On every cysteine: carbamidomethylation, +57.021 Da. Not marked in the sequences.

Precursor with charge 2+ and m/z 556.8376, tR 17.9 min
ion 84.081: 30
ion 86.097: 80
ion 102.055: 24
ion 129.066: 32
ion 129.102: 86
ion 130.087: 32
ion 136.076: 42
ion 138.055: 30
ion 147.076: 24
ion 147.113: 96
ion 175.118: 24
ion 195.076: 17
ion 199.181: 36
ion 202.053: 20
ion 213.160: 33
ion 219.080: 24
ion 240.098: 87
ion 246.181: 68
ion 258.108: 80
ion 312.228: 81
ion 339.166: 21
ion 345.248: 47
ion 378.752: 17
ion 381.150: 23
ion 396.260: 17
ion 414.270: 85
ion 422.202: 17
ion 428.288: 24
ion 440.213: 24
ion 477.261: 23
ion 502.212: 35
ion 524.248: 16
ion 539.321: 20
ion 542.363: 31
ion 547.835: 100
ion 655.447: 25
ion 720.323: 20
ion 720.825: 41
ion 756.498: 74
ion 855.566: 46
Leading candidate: EQVTLKPAVK [99%]
Chemical formula: C50H89N13O15
Monoisotopic mass: 1111.6601 Da
Explained intensity: 63%
Backbone bonds with an ion: 7 of 9
Protein match: PDZ and LIM domain protein Zasp (PSYICH_LOCUS8488, A0A9P0CZ39)
Residues the ladder does not order: E1-Q2, P7-A8
Labelled peaks: y1 (147.113), y2 (246.181), y4 (414.270), y5 (542.363), y6 (655.447), y7 (756.498), y7 2+ (378.752), y8 (855.566), y8 2+ (428.288), b2 (258.108), y1-H2O (129.102), y1-NH3 (130.087), y4-H2O (396.260), b2-H2O (240.098), b3-H2O (339.166), b4-H2O (440.213), a1 (102.055), parent-H2O 2+ (547.835), imm(K-NH3) (84.081), imm(L/I) (86.097)

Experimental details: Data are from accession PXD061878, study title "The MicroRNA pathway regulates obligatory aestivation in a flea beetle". This sample is of Psylliodes chrysocephalus origin. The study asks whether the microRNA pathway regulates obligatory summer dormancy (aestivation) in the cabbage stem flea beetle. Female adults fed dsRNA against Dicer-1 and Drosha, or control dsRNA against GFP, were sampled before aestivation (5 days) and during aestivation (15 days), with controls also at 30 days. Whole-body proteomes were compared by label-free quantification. Enzymatic digestion was performed using trypsin. Instrument: Q Exactive; fragmentation: HCD.